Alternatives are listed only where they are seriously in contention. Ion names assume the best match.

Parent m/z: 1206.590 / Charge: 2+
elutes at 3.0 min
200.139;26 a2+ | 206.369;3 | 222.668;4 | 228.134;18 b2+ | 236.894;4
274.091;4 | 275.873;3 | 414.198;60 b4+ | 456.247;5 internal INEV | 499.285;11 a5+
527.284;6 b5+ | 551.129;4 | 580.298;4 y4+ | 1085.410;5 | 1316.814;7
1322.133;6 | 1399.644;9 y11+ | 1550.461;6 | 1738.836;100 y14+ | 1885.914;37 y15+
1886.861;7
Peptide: [+57.0215]-GLADIFPEINEVYEQGLYER
Posterior probability: 0.35
Close rivals: something unlisted 0.65
Observed mass: 2411.165 Da

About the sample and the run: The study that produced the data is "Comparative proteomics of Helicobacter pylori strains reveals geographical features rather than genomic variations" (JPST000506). Digestion: trypsin.